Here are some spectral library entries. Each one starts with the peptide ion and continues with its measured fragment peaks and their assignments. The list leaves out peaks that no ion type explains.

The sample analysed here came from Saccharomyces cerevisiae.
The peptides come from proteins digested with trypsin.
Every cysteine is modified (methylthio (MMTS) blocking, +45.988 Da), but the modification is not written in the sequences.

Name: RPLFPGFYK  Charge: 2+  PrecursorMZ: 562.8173
112.087	2	imm R-NH3
120.081	100	imm F
129.103	33	y1-H2O
129.115	2	a1
130.087	26	y1-NH3
136.076	58	imm Y
147.113	40	y1
183.150	2	internal PL-CO
211.145	3	internal PL
292.167	3	y2-H2O
302.150	3	internal FPG
310.178	25	y2
334.699	2	b6++
367.247	3	b3
457.248	3	y3
486.318	5	a4
514.319	14	b4
553.813	5	precursor-H2O++
554.313	5	precursor-H2O++ iso1
611.320	12	y5
651.364	2	b6-NH3
668.391	35	b6
758.395	2	y6
787.464	41	a7
798.436	4	b7-NH3
815.460	55	b7
950.530	30	a8
961.506	2	b8-NH3
968.528	6	y8
978.523	17	b8
Chance of being right: 99%

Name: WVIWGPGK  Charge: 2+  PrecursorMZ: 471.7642
129.103	33	y1-H2O
130.087	17	y1-NH3
147.114	30	y1
159.092	85	imm W
187.108	4	y2-NH3
204.136	8	y2
212.104	5	internal GPG
258.162	100	a2
283.178	9	y3-H2O
286.156	34	b2
301.189	50	y3
358.211	82	y4
544.291	59	y5
657.376	84	y6
756.444	35	y7
Chance of being right: 99%

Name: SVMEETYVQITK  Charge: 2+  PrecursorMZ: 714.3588
101.071	18	imm Q
102.055	9	imm E
104.053	40	imm M
129.103	60	y1-H2O
130.087	13	y1-NH3
136.076	17	imm Y
147.113	26	y1
159.114	100	a2
187.108	50	b2
248.161	15	y2
318.151	9	b3
361.246	12	y3
472.284	9	y4-NH3
489.305	17	y4
588.373	16	y5
751.441	21	y6
852.489	32	y7
963.517	9	y8-H2O
981.532	33	y8
1110.573	32	y9
1241.607	28	y10
Chance of being right: 99%